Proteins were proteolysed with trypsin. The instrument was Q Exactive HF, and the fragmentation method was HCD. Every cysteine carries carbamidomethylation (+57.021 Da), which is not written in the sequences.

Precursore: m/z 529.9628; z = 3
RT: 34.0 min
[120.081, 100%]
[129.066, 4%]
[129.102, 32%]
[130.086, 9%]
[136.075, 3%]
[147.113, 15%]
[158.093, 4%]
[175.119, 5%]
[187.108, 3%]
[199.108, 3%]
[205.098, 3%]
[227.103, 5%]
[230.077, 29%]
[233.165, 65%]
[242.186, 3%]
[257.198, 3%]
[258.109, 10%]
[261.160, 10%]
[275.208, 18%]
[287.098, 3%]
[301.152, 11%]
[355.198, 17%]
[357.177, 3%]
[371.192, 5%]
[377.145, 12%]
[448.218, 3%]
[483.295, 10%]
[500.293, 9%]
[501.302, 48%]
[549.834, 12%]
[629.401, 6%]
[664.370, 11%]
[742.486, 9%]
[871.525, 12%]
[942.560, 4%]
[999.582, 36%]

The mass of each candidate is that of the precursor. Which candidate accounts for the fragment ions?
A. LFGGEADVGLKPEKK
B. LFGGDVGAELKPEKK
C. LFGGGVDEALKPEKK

B, that is, LFGGDVGAELKPEKK. How many b and y ions does each candidate match? 7 for A, 12 for B and 8 for C.

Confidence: almost certain, 99%
Assigned peaks: 147.113 y1, 275.208 y2, 501.302 y4, 629.401 y5, 742.486 y6, 871.525 y7, 942.560 y8, 999.582 y9, 500.293 y9++, 549.834 y10++, 664.370 y13++, 261.160 b2, 129.102 y1-H2O, 130.086 y1-NH3, 257.198 y2-H2O, 483.295 y4-H2O, 233.165 a2, 129.066 GA internal, 199.108 PE-CO internal, 205.098 FG internal, 227.103 PE internal, 230.077 GGD internal, 242.186 LK internal, 258.109 GAE internal, 355.198 KPE internal, 357.177 VGAE internal, 371.192 GAEL internal, 377.145 FGGD internal, 120.081 immonium F